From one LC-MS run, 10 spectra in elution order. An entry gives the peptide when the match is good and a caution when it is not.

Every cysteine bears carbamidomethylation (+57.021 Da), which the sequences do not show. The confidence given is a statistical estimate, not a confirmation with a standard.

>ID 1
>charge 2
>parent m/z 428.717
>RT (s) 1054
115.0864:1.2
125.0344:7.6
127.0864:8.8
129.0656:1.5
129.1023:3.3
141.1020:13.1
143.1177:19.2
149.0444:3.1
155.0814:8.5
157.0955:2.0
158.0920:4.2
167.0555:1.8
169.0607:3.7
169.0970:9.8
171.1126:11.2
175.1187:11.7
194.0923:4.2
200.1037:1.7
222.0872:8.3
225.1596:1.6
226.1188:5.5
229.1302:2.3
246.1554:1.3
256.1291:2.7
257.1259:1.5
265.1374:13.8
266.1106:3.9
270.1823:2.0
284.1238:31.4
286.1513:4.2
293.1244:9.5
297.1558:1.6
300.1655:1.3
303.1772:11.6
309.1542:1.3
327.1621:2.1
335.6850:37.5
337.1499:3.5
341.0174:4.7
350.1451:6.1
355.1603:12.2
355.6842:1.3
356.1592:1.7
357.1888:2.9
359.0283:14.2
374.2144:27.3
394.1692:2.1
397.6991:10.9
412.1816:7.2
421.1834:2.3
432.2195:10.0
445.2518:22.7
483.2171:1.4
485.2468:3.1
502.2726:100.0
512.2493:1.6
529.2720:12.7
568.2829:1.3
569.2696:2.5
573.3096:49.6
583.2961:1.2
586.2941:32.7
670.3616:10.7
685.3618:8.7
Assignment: [Formyl]-TGPAGAAGAR (prob. 0.90)
Molecular formula: C34H57N13O13 | Protein's organism: Homo sapiens
Annotated peaks:
  127.0864 internal-GP-CO
  129.0656 internal-AG
  141.1020 internal-PA-CO
  155.0814 internal-GP
  158.0920 y1-NH3
  169.0607 b2-H2O
  169.0970 internal-PA
  175.1187 y1
  200.1037 internal-AGA
  226.1188 internal-GPA
  229.1302 y2-NH3
  246.1554 y2
  256.1291 a3
  257.1259 internal-GAAG
  266.1106 b3-H2O
  284.1238 b3
  286.1513 y3-NH3
  297.1558 internal-PAGA
  303.1772 y3
  335.6850 y8++
  337.1499 b4-H2O
  355.1603 b4
  355.6842 y9-NH3++
  357.1888 y4-NH3
  374.2144 y4
  394.1692 b5-H2O
  412.1816 b5
  445.2518 y5
  483.2171 b6
  485.2468 y6-NH3
  502.2726 y6
  573.3096 y7
  670.3616 y8

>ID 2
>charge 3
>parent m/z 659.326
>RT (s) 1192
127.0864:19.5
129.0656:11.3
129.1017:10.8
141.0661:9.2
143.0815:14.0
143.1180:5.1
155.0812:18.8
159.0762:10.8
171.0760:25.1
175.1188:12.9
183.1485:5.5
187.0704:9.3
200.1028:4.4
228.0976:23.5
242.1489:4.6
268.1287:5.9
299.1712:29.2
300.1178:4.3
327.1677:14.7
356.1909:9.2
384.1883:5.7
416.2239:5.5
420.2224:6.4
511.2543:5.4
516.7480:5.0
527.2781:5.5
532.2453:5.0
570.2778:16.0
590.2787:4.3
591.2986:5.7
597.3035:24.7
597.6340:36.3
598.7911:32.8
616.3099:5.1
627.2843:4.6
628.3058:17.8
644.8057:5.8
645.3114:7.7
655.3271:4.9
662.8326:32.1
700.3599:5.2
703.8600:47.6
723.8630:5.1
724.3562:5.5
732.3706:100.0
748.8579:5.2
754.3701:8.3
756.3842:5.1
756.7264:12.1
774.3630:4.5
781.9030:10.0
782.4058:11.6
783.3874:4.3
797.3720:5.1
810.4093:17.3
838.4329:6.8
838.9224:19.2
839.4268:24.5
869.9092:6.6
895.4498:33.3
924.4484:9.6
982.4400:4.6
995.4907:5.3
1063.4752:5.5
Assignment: GEP[Oxidation]GGVGPIGPP[Oxidation]GERGAP[Oxidation]GNR (prob. 0.65); alternatively something unlisted (prob. 0.35)
Annotated peaks:
  159.0762 a2
  175.1188 y1
  187.0704 b2
  228.0976 internal-P[Oxidation]GG
  268.1287 internal-GPP[Oxidation]
  300.1178 b3
  327.1677 internal-P[Oxidation]GGV
  384.1883 internal-P[Oxidation]GGVG
  570.2778 y11++
  590.2787 y12-NH3++
  597.3035 y19+++
  597.6340 y19+++ 13C
  598.7911 y12++
  655.3271 y13++
  703.8600 y14++
  732.3706 y15++
  781.9030 y16++
  782.4058 y16++ 13C
  810.4093 y17++
  838.9224 y18++
  839.4268 y18++ 13C
  895.4498 y19++

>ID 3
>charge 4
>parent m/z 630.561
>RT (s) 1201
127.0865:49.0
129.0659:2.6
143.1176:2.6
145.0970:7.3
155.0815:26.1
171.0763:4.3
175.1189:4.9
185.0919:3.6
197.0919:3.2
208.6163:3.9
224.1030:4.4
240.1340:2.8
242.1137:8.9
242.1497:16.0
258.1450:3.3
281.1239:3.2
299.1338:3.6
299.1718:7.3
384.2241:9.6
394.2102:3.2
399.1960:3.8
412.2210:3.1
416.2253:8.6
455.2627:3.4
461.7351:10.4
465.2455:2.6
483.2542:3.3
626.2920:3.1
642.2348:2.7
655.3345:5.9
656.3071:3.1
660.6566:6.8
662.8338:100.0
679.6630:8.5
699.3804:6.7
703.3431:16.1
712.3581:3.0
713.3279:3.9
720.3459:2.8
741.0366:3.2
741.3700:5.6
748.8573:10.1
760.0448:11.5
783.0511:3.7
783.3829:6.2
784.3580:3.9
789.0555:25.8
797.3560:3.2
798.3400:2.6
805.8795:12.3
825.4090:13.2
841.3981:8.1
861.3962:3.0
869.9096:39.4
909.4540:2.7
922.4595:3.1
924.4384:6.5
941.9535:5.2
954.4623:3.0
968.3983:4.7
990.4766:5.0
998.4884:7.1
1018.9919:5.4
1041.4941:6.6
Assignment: GPSGLAGP[Oxidation]KGANGDP[Oxidation]GRP[Oxidation]GEP[Oxidation]GLP[Oxidation]GAR (prob. 0.25); alternatively something unlisted (prob. 0.75)
Annotated peaks:
  127.0865 a2
  129.0659 internal-AG
  155.0815 b2
  171.0763 internal-GP[Oxidation]
  175.1189 y1
  185.0919 internal-PS
  208.6163 y4++
  224.1030 b3-H2O
  240.1340 internal-SGL-H2O
  242.1137 b3
  242.1497 internal-P[Oxidation]K
  258.1450 internal-SGL
  281.1239 b4-H2O
  299.1338 b4
  299.1718 internal-GP[Oxidation]K
  384.2241 a5
  394.2102 b5-H2O
  399.1960 y4-NH3
  412.2210 b5
  416.2253 y4
  455.2627 a6
  465.2455 b6-H2O
  483.2542 b6
  626.2920 internal-P[Oxidation]GRP[Oxidation]GE
  660.6566 y20+++
  662.8338 y13++
  679.6630 y21+++
  699.3804 y7
  703.3431 y22+++
  720.3459 y14++
  741.0366 y23+++
  741.3700 y23+++ 13C
  748.8573 y15++
  760.0448 y24+++
  789.0555 y25+++
  805.8795 y16++
  841.3981 y17++
  861.3962 y18-NH3++
  869.9096 y18++
  990.4766 y20++
  998.4884 y10
  1018.9919 y21++

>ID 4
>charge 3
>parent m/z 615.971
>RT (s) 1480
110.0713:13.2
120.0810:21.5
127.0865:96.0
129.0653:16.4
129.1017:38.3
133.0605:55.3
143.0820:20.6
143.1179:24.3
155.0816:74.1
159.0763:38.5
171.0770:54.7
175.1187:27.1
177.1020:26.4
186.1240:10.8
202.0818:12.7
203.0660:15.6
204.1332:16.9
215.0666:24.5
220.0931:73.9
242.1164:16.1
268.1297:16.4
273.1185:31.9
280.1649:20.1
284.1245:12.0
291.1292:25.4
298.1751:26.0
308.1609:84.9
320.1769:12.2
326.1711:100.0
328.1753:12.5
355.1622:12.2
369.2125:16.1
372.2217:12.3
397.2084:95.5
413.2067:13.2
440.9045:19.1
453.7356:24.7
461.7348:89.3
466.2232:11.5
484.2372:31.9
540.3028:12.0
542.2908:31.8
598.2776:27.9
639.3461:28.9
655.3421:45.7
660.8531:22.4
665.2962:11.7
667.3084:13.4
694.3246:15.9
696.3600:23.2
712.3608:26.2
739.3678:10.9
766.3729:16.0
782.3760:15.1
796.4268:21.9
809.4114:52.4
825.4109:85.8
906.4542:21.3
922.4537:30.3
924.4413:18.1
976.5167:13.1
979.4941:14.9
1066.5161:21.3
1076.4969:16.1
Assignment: TGPP[Oxidation]GPSGISGPP[Oxidation]GP[Oxidation]P[Oxidation]GPAGK (prob. 0.65); alternatively something unlisted (prob. 0.35)
Annotated peaks:
  129.1017 y1-H2O
  159.0763 b2
  186.1240 y2-H2O
  204.1332 y2
  268.1297 internal-GPP[Oxidation]
  284.1245 internal-P[Oxidation]GP[Oxidation]
  328.1753 y7++
  355.1622 internal-P[Oxidation]GPS
  372.2217 y4
  413.2067 y9++
  461.7348 y10++
  542.2908 y6
  655.3421 y7
  667.3084 b8
  712.3608 y8
  739.3678 y17++
  825.4109 y9
  922.4537 y10
  924.4413 b11
  979.4941 y11
  1066.5161 y12

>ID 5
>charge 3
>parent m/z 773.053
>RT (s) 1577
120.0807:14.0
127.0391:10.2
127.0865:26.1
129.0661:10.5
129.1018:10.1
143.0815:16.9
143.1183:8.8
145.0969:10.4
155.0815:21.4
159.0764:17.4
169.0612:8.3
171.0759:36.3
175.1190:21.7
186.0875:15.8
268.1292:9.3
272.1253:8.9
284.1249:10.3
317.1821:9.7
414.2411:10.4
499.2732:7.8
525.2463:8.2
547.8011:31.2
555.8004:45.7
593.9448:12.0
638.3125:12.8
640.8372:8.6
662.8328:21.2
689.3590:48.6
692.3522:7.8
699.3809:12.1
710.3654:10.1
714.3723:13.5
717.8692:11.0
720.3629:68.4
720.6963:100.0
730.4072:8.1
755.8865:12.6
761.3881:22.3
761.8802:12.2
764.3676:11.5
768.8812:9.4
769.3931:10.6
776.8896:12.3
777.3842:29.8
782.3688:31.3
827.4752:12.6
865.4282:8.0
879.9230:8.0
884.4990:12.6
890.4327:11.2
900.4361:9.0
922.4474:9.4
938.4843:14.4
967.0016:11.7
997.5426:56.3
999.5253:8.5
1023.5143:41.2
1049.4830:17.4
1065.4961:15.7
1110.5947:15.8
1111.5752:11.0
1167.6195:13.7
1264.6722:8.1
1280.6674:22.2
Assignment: TGP[Oxidation]P[Oxidation]GPSGISGPP[Oxidation]GP[Oxidation]P[Oxidation]GPAGKEGLR (prob. 0.90)
Molecular formula: C98H157N29O36 | Protein's organism: Homo sapiens
Annotated peaks:
  159.0764 b2
  175.1190 y1
  268.1292 internal-P[Oxidation]GP
  272.1253 b3
  284.1249 internal-GP[Oxidation]P[Oxidation]
  414.2411 y8++
  499.2732 y10++
  555.8004 y11++
  640.8372 y13++
  689.3590 y14++
  717.8692 y15++
  720.3629 y23+++
  720.6963 y23+++ 13C
  761.3881 y16++
  827.4752 y8
  884.4990 y9
  922.4474 b21++
  938.4843 y20++
  967.0016 y21++
  997.5426 y10
  1023.5143 y22++
  1110.5947 y11
  1167.6195 y12
  1280.6674 y13

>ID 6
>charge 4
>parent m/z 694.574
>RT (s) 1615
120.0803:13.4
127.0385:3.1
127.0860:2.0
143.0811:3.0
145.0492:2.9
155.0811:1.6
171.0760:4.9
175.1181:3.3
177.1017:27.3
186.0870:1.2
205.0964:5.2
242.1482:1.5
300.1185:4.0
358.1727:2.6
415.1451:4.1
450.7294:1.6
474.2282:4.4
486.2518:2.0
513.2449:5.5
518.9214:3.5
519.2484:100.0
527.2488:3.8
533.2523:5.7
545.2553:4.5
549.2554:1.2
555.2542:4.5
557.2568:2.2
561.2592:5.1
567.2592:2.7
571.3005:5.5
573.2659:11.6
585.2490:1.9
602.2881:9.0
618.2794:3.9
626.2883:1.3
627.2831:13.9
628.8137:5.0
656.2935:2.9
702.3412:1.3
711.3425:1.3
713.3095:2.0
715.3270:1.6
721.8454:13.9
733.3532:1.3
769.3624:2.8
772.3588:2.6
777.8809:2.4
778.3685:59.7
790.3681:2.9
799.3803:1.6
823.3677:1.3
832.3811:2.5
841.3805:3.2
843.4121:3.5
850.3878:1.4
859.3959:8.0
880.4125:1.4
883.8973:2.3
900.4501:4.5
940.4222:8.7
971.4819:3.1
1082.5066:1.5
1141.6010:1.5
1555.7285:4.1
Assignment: none found

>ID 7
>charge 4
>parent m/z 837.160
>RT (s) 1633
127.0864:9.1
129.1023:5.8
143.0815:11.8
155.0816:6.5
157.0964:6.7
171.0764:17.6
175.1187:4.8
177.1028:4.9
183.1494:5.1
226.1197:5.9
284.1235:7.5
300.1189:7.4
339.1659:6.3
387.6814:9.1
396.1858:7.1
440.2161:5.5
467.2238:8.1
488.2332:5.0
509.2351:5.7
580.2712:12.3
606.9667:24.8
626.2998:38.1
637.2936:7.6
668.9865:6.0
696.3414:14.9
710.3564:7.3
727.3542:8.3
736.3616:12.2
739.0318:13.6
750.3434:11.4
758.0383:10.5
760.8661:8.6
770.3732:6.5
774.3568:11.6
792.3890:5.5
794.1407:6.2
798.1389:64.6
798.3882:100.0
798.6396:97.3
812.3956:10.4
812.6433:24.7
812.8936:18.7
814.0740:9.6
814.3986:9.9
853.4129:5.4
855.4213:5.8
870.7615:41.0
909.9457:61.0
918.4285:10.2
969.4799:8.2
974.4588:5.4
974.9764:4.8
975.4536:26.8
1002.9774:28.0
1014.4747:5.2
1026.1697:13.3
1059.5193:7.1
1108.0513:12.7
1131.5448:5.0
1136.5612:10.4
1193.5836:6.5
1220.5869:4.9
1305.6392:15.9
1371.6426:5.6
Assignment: VGP[Oxidation]P[Oxidation]GPAGAP[Oxidation]GPAGPLGEP[Oxidation]GKEGPP[Oxidation]GLRGDP[Oxidation]GSHGR (prob. 0.35); alternatively something unlisted (prob. 0.65)
Annotated peaks:
  129.1023 a2
  157.0964 b2
  175.1187 y1
  226.1197 internal-GPA
  284.1235 internal-GP[Oxidation]P[Oxidation]
  300.1189 internal-GEP[Oxidation]
  339.1659 internal-P[Oxidation]GPA
  396.1858 internal-P[Oxidation]GPAG
  440.2161 b5
  467.2238 internal-P[Oxidation]GPAGA
  509.2351 internal-P[Oxidation]P[Oxidation]GPAG
  606.9667 y18+++
  626.2998 y6
  668.9865 y20+++
  696.3414 y14++
  736.3616 b9
  739.0318 y22+++
  758.0383 y23+++
  760.8661 y15++
  798.1389 y34++++
  798.3882 y34++++ 13C
  798.6396 y34++++ 13C2
  812.3956 y35++++
  812.6433 y35++++ 13C
  812.8936 y35++++ 13C2
  814.0740 y25+++
  853.4129 y17++
  870.7615 y27+++
  909.9457 y18++
  969.4799 y31+++
  974.4588 y19++
  1002.9774 y20++
  1026.1697 y33+++
  1059.5193 y21++
  1108.0513 y22++
  1131.5448 b14
  1136.5612 y23++
  1220.5869 y25++
  1305.6392 y27++

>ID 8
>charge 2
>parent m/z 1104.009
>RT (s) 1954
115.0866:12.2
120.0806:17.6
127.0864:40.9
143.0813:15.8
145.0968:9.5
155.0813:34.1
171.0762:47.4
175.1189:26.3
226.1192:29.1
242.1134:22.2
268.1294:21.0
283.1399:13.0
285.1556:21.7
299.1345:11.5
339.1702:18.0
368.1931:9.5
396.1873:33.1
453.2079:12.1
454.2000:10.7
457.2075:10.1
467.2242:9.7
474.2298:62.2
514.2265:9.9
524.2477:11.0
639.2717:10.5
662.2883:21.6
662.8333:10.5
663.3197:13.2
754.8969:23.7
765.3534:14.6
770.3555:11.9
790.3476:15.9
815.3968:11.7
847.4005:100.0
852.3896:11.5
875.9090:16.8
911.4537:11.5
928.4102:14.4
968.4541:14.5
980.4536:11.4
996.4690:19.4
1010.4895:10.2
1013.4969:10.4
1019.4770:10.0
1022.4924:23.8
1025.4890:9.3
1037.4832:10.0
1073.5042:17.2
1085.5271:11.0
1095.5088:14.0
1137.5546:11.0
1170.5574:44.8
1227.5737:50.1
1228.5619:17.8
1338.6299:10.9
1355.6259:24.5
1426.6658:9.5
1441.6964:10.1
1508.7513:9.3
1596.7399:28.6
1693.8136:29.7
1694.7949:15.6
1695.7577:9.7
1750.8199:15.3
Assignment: GASGP[Oxidation]AGPP[Oxidation]GAQGPP[Oxidation]GLQGMP[Oxidation]GER (prob. 0.70); alternatively something unlisted (prob. 0.30)
Annotated peaks:
  127.0864 internal-GP-CO
  143.0813 internal-GP[Oxidation]-CO
  155.0813 internal-GP
  171.0762 internal-GP[Oxidation]
  175.1189 y1
  226.1192 internal-AGP
  242.1134 internal-GP[Oxidation]A
  268.1294 internal-GPP[Oxidation]
  283.1399 internal-QGP
  299.1345 internal-GP[Oxidation]AG
  396.1873 internal-QGPP[Oxidation]
  457.2075 b6
  467.2242 internal-PP[Oxidation]GAQ
  474.2298 y4
  514.2265 b7
  524.2477 internal-PP[Oxidation]GAQG
  662.2883 y6
  790.3476 y7
  847.4005 y17++
  852.3896 b11
  875.9090 y18++
  980.4536 b12
  996.4690 y21++
  1037.4832 b13
  1073.5042 y10
  1095.5088 prec-NH3++
  1170.5574 y11
  1227.5737 y12
  1338.6299 y13-NH3
  1355.6259 y13
  1426.6658 y14
  1596.7399 y16
  1693.8136 y17
  1750.8199 y18

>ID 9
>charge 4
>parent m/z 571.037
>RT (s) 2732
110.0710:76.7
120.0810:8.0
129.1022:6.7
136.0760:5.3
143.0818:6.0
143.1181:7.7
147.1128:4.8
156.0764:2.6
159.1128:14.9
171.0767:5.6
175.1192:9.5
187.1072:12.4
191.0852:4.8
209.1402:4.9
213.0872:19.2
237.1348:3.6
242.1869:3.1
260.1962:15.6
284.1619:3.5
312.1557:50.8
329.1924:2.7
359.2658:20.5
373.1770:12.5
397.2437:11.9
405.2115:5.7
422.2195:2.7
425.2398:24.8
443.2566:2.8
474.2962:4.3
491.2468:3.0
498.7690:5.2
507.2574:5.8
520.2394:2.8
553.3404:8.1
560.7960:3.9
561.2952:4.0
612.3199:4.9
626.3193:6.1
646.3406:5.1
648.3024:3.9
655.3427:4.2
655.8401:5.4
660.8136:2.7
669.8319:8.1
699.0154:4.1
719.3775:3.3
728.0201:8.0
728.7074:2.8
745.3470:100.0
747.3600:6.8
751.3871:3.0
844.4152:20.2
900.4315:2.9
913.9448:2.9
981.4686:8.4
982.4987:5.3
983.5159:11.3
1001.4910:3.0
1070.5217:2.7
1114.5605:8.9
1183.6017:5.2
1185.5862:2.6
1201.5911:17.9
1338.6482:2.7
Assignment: VSMTGYK[Methyl]GTFTLHVPQDTER (prob. 0.75); alternatively something unlisted (prob. 0.25)
Annotated peaks:
  110.0710 Imm-H
  120.0810 Imm-F
  136.0760 Imm-Y
  159.1128 a2
  175.1192 y1
  187.1072 b2
  209.1402 internal-HV-CO
  237.1348 internal-HV
  373.1770 y6++
  405.2115 y3
  491.2468 y8++
  520.2394 y4
  626.3193 b17+++
  648.3024 y5
  655.3427 y17+++
  699.0154 y18+++
  719.3775 b13++
  728.0201 y19+++
  745.3470 y6
  844.4152 y7
  981.4686 y8
  982.4987 y17++

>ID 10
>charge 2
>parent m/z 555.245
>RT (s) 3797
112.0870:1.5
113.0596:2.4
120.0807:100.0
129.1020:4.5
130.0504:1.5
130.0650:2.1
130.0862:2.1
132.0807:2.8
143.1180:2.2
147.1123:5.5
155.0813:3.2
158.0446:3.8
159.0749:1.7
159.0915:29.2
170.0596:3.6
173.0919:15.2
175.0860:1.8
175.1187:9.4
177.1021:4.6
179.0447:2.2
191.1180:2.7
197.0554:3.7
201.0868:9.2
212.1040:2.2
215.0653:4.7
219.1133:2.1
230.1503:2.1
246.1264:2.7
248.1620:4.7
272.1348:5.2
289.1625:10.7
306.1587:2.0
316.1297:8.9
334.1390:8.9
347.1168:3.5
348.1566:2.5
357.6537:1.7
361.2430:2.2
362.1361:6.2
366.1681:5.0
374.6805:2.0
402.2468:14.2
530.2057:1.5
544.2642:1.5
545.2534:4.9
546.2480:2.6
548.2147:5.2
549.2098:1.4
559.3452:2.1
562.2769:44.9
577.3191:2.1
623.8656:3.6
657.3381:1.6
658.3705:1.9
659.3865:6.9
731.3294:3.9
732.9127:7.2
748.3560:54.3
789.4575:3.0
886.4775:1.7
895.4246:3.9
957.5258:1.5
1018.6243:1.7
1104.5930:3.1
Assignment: [Formyl]-EGFWCLNR (prob. 0.90)
Molecular formula: C49H68N14O14S | Protein's organism: Homo sapiens
Annotated peaks:
  112.0870 Imm-R-NH3
  120.0807 Imm-F
  130.0504 a1
  158.0446 b1
  159.0915 Imm-W
  175.1187 y1
  197.0554 b2-H2O
  215.0653 b2
  272.1348 y2-NH3
  289.1625 y2
  334.1390 a3
  347.1168 internal-WC
  362.1361 b3
  366.1681 y5-NH3++
  374.6805 y5++
  402.2468 y3
  530.2057 b4-H2O
  544.2642 y4-H2O
  545.2534 y4-NH3
  548.2147 b4
  562.2769 y4
  731.3294 y5-NH3
  748.3560 y5
  895.4246 y6

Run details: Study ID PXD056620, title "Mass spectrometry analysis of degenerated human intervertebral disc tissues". The analysed material came from Homo sapiens. Degenerated human intervertebral disc tissues from patients undergoing surgery for low back pain were graded histologically as mild or severe degeneration. Label-free proteomics compared protein abundance between the two groups, with matched plasma also analysed. Experimental condition: material: intervertebral disc; clinical group: degenerative disc disease. Digestion: trypsin. Mass spectrometer Q Exactive HF, fragmentation HCD.